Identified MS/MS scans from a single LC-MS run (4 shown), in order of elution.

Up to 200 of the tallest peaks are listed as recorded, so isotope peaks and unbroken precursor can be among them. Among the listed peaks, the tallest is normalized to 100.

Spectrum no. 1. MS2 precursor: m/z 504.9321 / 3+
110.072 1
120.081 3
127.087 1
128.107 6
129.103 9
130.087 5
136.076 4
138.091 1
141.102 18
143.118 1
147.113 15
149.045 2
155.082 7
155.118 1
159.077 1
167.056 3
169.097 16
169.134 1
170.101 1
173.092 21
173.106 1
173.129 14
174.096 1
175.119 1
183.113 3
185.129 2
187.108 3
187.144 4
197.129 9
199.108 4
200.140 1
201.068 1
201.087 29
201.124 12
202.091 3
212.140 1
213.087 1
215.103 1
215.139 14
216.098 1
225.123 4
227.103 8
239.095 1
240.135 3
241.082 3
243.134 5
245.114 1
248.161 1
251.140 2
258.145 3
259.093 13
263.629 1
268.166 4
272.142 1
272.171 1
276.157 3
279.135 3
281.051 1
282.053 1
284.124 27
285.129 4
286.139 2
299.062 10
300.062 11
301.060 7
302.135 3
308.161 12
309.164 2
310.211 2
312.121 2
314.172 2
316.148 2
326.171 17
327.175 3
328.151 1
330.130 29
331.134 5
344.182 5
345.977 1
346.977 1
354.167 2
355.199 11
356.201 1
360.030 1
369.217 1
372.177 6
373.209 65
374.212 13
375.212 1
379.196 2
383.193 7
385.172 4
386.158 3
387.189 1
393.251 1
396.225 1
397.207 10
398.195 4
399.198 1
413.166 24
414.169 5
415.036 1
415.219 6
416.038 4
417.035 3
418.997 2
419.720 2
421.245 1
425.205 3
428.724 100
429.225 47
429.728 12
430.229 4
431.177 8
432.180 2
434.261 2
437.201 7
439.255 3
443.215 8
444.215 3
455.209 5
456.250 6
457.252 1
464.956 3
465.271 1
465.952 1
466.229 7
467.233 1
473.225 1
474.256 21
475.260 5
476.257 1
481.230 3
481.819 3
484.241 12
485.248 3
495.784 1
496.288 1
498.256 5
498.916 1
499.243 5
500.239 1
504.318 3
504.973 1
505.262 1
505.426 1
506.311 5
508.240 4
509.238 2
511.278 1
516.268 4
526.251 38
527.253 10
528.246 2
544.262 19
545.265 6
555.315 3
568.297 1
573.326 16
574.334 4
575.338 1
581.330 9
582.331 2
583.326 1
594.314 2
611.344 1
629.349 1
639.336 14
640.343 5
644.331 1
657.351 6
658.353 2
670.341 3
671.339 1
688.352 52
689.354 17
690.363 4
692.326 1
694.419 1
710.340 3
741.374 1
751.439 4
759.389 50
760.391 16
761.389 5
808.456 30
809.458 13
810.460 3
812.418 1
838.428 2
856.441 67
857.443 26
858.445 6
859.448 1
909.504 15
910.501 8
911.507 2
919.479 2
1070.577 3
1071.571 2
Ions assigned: 147.113 -> y1, 276.157 -> y2, 373.209 -> y3, 187.108 -> y3(2+), 474.256 -> y4, 573.326 -> y5, 688.352 -> y6, 759.389 -> y7, 856.441 -> y8, 428.724 -> y8(2+), 1070.577 -> y10, 201.087 -> b2, 330.130 -> b3, 443.215 -> b4, 544.262 -> b5, 657.351 -> b6, 129.103 -> y1-H2O, 130.087 -> y1-NH3, 258.145 -> y2-H2O, 355.199 -> y3-H2O, 456.250 -> y4-H2O, 555.315 -> y5-H2O, 670.341 -> y6-H2O, 741.374 -> y7-H2O, 838.428 -> y8-H2O, 419.720 -> y8-H2O(2+), 476.257 -> y9-H2O(2+), 583.326 -> y11-H2O(2+), 312.121 -> b3-H2O, 425.205 -> b4-H2O, 526.251 -> b5-H2O, 639.336 -> b6-H2O, 173.092 -> a2, 302.135 -> a3, 415.219 -> a4, 516.268 -> a5, 629.349 -> a6, 141.102 -> internal PA-CO, 169.097 -> internal PA, 173.129 -> internal VT-CO, 183.113 -> internal VT-H2O, 187.144 -> internal IT-CO, 197.129 -> internal IT-H2O, 199.108 -> internal TP, 201.124 -> internal VT, 215.103 -> internal DV, 215.139 -> internal IT, 225.123 -> internal EI-H2O, 227.103 -> internal PE, 241.082 -> internal EE-H2O, 243.134 -> internal EI, 259.093 -> internal EE, 284.124 -> internal PAD, 286.139 -> internal ADV, 316.148 -> internal DVT, 326.171 -> internal EIT-H2O, 328.151 -> internal TPE, 344.182 -> internal EIT, 354.167 -> internal EEI-H2O, 372.177 -> internal EEI, 383.193 -> internal PADV, 387.189 -> internal ADVT, 397.207 -> internal IPAD, 473.225 -> internal EEIT, 484.241 -> internal PADVT, 170.101 -> internal PA+i, 174.096 -> a2+i, 202.091 -> b2+i, 285.129 -> internal PAD+i, 327.175 -> internal EIT-H2O+i, 331.134 -> b3+i, 356.201 -> y3-H2O+i, 374.212 -> y3+i, 375.212 -> y3+2i, 429.225 -> y8(2+)+i, 429.728 -> y8(2+)+2i, 430.229 -> y8(2+)+3i, 444.215 -> b4+i, 457.252 -> y4-H2O+i, 475.260 -> y4+i, 485.248 -> internal PADVT+i, 527.253 -> b5-H2O+i, 545.265 -> b5+i, 574.334 -> y5+i, 575.338 -> y5+2i, 640.343 -> b6-H2O+i, 658.353 -> b6+i, 671.339 -> y6-H2O+i, 689.354 -> y6+i, 690.363 -> y6+2i, 760.391 -> y7+i, 761.389 -> y7+2i, 857.443 -> y8+i, 858.445 -> y8+2i, 859.448 -> y8+3i, 1071.571 -> y10+i
Assignment: AEEITIPADVTPEK
ID confidence: high
Modified residues: none
Mass error: +1.7 ppm
Protein match: Mitochondrial Rho GTPase 2 (RHOT2, Q8IXI1)
Organism: Homo sapiens

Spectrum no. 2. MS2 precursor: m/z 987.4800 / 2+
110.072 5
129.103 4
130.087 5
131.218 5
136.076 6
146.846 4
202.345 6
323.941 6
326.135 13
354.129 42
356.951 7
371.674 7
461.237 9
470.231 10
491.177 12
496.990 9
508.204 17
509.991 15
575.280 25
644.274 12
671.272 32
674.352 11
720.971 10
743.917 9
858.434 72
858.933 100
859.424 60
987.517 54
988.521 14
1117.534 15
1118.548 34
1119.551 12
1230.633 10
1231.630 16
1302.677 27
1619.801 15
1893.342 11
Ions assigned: 461.237 -> y4, 575.280 -> y5, 674.352 -> y6, 1118.548 -> y10, 1231.630 -> y11, 1302.677 -> y12, 1619.801 -> y15, 858.933 -> y16(2+), 129.103 -> y1-H2O, 130.087 -> y1-NH3, 136.076 -> imm. Y, 1119.551 -> y10+i
Assignment: EQPPGYAIDTVQ(deam)VNGQEK
ID confidence: fairly high
Modified residues: deamidation on Q12
Mass error: +3.9 ppm
Protein match: Mitochondrial Rho GTPase 2 (RHOT2, Q8IXI1)
Organism: Homo sapiens

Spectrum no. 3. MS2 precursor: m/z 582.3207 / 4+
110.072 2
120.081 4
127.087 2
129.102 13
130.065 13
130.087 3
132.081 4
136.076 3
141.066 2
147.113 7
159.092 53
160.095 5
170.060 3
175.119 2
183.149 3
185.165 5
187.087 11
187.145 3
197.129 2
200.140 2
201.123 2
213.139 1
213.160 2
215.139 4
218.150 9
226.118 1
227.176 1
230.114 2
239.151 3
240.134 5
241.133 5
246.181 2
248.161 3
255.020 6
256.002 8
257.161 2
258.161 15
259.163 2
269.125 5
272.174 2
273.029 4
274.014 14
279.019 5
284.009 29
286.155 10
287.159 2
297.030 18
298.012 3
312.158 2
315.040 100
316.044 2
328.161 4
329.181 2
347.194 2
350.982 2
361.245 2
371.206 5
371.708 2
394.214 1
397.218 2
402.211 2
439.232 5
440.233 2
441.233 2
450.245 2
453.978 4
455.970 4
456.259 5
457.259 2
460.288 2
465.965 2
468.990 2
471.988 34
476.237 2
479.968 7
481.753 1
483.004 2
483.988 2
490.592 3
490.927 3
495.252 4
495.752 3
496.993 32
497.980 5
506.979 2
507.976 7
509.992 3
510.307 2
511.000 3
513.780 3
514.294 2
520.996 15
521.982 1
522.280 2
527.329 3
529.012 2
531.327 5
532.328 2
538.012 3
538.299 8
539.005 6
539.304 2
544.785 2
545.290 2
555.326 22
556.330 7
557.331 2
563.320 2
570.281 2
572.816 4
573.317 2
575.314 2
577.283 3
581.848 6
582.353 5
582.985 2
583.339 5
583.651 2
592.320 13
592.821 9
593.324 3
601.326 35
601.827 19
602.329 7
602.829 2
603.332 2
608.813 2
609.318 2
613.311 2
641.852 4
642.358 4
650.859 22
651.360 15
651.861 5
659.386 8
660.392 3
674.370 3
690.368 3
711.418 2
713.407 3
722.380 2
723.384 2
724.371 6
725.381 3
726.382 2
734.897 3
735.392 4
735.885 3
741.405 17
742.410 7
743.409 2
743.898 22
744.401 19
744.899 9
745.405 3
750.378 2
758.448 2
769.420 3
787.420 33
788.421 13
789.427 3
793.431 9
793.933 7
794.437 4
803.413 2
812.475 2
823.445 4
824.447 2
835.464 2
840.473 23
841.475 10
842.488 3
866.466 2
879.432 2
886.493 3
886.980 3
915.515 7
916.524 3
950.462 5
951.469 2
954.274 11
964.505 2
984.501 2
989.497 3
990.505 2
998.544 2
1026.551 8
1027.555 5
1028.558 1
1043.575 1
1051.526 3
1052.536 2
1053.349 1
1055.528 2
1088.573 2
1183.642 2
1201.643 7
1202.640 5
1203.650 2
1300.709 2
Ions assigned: 147.113 -> y1, 218.150 -> y2, 347.194 -> y3, 476.237 -> y4, 577.283 -> y5, 690.368 -> y6, 787.420 -> y7, 394.214 -> y7(2+), 915.515 -> y8, 1043.575 -> y9, 572.816 -> y10(2+), 1201.643 -> y11, 601.326 -> y11(2+), 1300.709 -> y12, 650.859 -> y12(2+), 743.898 -> y13(2+), 793.431 -> y14(2+), 456.259 -> b4, 555.326 -> b5, 741.405 -> b6, 371.206 -> b6(2+), 840.473 -> b7, 1026.551 -> b8, 513.780 -> b8(2+), 563.320 -> b9(2+), 129.102 -> y1-H2O, 130.087 -> y1-NH3, 200.140 -> y2-H2O, 201.123 -> y2-NH3, 329.181 -> y3-H2O, 1183.642 -> y11-H2O, 592.320 -> y11-H2O(2+), 641.852 -> y12-H2O(2+), 734.897 -> y13-H2O(2+), 735.392 -> y13-NH3(2+), 439.232 -> b4-NH3, 538.299 -> b5-NH3, 724.371 -> b6-NH3, 823.445 -> b7-NH3, 527.329 -> a5, 713.407 -> a6, 812.475 -> a7, 187.145 -> internal LT-CO, 197.129 -> internal LT-H2O, 215.139 -> internal LT, 230.114 -> internal TQ, 257.161 -> internal QK, 258.161 -> internal VW-CO, 286.155 -> internal VW, 328.161 -> internal VNN, 441.233 -> internal PLTE, 570.281 -> internal PLTEE, 159.092 -> imm. W, 160.095 -> imm. W+i, 259.163 -> internal VW-CO+i, 287.159 -> internal VW+i, 371.708 -> b6(2+)+i, 440.233 -> b4-NH3+i, 457.259 -> b4+i, 539.304 -> b5-NH3+i, 556.330 -> b5+i, 557.331 -> b5+2i, 573.317 -> y10(2+)+i, 592.821 -> y11-H2O(2+)+i, 593.324 -> y11-H2O(2+)+2i, 601.827 -> y11(2+)+i, 602.329 -> y11(2+)+2i, 602.829 -> y11(2+)+3i, 642.358 -> y12-H2O(2+)+i, 651.360 -> y12(2+)+i, 651.861 -> y12(2+)+2i, 725.381 -> b6-NH3+i, 726.382 -> b6-NH3+2i, 742.410 -> b6+i, 743.409 -> b6+2i, 744.401 -> y13(2+)+i, 744.899 -> y13(2+)+2i, 745.405 -> y13(2+)+3i, 788.421 -> y7+i, 789.427 -> y7+2i, 793.933 -> y14(2+)+i, 794.437 -> y14(2+)+2i, 824.447 -> b7-NH3+i, 841.475 -> b7+i, 916.524 -> y8+i, 1027.555 -> b8+i, 1028.558 -> b8+2i, 1202.640 -> y11+i, 1203.650 -> y11+2i
Assignment: KVNNVWVWVGTQKPLTEEAK
ID confidence: high
Modified residues: none
Mass error: +2.4 ppm
Protein match: E-selectin (SELE, P16581)
Organism: Homo sapiens

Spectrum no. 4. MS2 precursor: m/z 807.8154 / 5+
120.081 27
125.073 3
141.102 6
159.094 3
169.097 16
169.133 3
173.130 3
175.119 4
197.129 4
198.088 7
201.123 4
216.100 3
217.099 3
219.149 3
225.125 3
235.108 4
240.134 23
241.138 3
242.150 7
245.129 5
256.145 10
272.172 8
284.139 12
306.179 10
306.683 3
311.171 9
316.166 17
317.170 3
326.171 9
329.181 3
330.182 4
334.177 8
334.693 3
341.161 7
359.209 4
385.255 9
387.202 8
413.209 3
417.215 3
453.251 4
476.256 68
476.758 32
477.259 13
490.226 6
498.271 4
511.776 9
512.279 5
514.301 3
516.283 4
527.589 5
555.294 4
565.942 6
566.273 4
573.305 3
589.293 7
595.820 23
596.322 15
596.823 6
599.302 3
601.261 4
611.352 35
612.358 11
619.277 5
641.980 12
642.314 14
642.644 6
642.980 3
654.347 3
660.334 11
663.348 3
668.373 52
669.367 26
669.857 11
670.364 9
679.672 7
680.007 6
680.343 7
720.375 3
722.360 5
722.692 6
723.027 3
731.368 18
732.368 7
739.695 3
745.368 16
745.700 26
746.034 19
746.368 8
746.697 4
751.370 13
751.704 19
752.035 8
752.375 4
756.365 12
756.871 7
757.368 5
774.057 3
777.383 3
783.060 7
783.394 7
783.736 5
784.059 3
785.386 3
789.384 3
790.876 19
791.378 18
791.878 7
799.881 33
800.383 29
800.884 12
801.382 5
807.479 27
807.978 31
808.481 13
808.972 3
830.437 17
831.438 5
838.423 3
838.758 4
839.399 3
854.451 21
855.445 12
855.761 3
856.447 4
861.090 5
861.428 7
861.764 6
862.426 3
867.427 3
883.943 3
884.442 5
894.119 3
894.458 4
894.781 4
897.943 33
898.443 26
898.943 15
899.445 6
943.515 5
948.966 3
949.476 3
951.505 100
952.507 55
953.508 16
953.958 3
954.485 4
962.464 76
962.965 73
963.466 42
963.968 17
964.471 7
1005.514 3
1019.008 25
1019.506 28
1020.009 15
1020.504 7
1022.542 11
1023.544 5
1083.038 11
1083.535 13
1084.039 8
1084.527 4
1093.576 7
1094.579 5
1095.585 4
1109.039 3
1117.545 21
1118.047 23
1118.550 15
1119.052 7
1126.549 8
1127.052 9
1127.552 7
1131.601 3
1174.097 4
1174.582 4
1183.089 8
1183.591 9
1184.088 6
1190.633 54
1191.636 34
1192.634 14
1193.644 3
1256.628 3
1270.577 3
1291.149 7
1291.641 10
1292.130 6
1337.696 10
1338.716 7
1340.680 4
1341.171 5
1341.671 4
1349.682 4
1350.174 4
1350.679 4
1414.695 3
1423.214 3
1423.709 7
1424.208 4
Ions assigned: 175.119 -> y1, 272.172 -> y2, 385.255 -> y3, 514.301 -> y4, 611.352 -> y5, 306.179 -> y5(2+), 668.373 -> y6, 334.693 -> y6(2+), 854.451 -> y7, 951.505 -> y8, 476.256 -> y8(2+), 1022.542 -> y9, 511.776 -> y9(2+), 1093.576 -> y10, 1190.633 -> y11, 595.820 -> y11(2+), 1337.696 -> y12, 756.365 -> b6, 1270.577 -> b10, 799.881 -> b14(2+), 565.942 -> b15(3+), 897.943 -> b16(2+), 962.464 -> b17(2+), 641.980 -> b17(3+), 1019.008 -> b18(2+), 679.672 -> b18(3+), 1083.038 -> b19(2+), 722.360 -> b19(3+), 1126.549 -> b20(2+), 751.370 -> b20(3+), 1183.089 -> b21(2+), 1256.628 -> b22(2+), 1349.682 -> b24(2+), 1423.214 -> b25(2+), 1174.582 -> b32(3+), 1005.514 -> y9-NH3, 790.876 -> b14-H2O(2+), 839.399 -> b15-H2O(2+), 953.958 -> b17-NH3(2+), 1117.545 -> b20-H2O(2+), 1174.097 -> b21-H2O(2+), 1291.149 -> b23-H2O(2+), 1340.680 -> b24-H2O(2+), 1414.695 -> b25-NH3(2+), 219.149 -> a2, 141.102 -> internal PA-CO, 169.097 -> internal PA, 169.133 -> internal PV-CO, 173.130 -> internal LS-CO, 197.129 -> internal PV, 198.088 -> internal QS-H2O, 201.123 -> internal LS, 216.100 -> internal QS, 217.099 -> internal FS-H2O, 235.108 -> internal FS, 240.134 -> internal PAA, 242.150 -> internal LQ, 245.129 -> internal FP, 256.145 -> internal PW-CO, 284.139 -> internal PW, 311.171 -> internal LQS-H2O, 316.166 -> internal FPA, 326.171 -> internal PVE, 329.181 -> internal LQS, 334.177 -> internal FSV, 341.161 -> internal PWG, 387.202 -> internal FPAA, 654.347 -> internal PVELQS, 680.343 -> internal PWGPEL, 120.081 -> imm. F, 159.094 -> imm. W, 241.138 -> internal PAA+i, 306.683 -> y5(2+)+i, 317.170 -> internal FPA+i, 476.758 -> y8(2+)+i, 477.259 -> y8(2+)+2i, 512.279 -> y9(2+)+i, 566.273 -> b15(3+)+i, 596.322 -> y11(2+)+i, 596.823 -> y11(2+)+2i, 612.358 -> y5+i, 642.314 -> b17(3+)+i, 642.644 -> b17(3+)+2i, 642.980 -> b17(3+)+3i, 680.007 -> b18(3+)+i, 722.692 -> b19(3+)+i, 723.027 -> b19(3+)+2i, 751.704 -> b20(3+)+i, 752.035 -> b20(3+)+2i, 752.375 -> b20(3+)+3i, 757.368 -> b6+i, 791.378 -> b14-H2O(2+)+i, 791.878 -> b14-H2O(2+)+2i, 800.383 -> b14(2+)+i, 800.884 -> b14(2+)+2i, 801.382 -> b14(2+)+3i, 898.443 -> b16(2+)+i, 898.943 -> b16(2+)+2i, 899.445 -> b16(2+)+3i, 952.507 -> y8+i, 953.508 -> y8+2i, 962.965 -> b17(2+)+i, 963.466 -> b17(2+)+2i, 963.968 -> b17(2+)+3i, 1019.506 -> b18(2+)+i, 1020.009 -> b18(2+)+2i, 1020.504 -> b18(2+)+3i, 1023.544 -> y9+i, 1083.535 -> b19(2+)+i, 1084.039 -> b19(2+)+2i, 1094.579 -> y10+i, 1095.585 -> y10+2i, 1118.047 -> b20-H2O(2+)+i, 1118.550 -> b20-H2O(2+)+2i, 1119.052 -> b20-H2O(2+)+3i, 1127.052 -> b20(2+)+i, 1127.552 -> b20(2+)+2i, 1183.591 -> b21(2+)+i, 1184.088 -> b21(2+)+2i, 1191.636 -> y11+i, 1192.634 -> y11+2i, 1193.644 -> y11+3i, 1291.641 -> b23-H2O(2+)+i, 1341.171 -> b24-H2O(2+)+i, 1341.671 -> b24-H2O(2+)+2i, 1350.174 -> b24(2+)+i, 1350.679 -> b24(2+)+2i, 1423.709 -> b25(2+)+i, 1424.208 -> b25(2+)+2i
Assignment: VFEKHDQDRDGALSPVELQSLFSVFPAAPWGPELPR
ID confidence: high
Modified residues: none
Mass error: +2.0 ppm
Protein match: Mitochondrial Rho GTPase 2 (RHOT2, Q8IXI1)
Organism: Homo sapiens

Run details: Source species: Homo sapiens. Digestion enzyme: trypsin. Precursors were fragmented using HCD.